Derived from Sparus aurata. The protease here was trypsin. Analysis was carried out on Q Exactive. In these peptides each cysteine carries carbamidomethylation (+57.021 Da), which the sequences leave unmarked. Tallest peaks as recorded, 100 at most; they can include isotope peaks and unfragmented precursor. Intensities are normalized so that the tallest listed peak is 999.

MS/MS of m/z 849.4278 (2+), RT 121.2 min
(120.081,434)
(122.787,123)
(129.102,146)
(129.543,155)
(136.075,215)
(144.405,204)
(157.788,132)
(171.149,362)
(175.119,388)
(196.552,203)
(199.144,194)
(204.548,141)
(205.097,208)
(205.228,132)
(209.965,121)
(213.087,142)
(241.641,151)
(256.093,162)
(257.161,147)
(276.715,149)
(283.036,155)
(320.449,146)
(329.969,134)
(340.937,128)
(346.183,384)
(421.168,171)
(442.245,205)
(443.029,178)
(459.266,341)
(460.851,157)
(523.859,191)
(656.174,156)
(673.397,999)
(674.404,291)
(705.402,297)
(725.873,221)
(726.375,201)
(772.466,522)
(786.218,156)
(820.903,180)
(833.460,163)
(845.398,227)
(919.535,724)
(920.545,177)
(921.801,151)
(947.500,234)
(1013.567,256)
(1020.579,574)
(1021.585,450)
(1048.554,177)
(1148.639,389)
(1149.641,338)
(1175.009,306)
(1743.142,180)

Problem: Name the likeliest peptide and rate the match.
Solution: FGTDEQTFVTILGNR
Assignment confidence: confident

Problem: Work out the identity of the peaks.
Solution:
- imm F, 120.081
- y1+, 175.119
- b2+, 205.097
- y3+, 346.183
- b4+, 421.168
- y4-NH3+, 442.245
- y4+, 459.266
- y6+, 673.397
- y6+ iso1, 674.404
- y7+, 772.466
- y8+, 919.535
- y8+ iso1, 920.545
- y9+, 1020.579
- y9+ iso1, 1021.585
- y10+, 1148.639
- y10+ iso1, 1149.641

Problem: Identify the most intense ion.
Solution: m/z 673.397 is due to y6+, that is, the last 6 residues (TILGNR), charge 1+.

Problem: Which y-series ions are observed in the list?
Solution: y1, y3, y4, y6, y7, y8, y9 and y10.

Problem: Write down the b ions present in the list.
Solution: b2 and b4.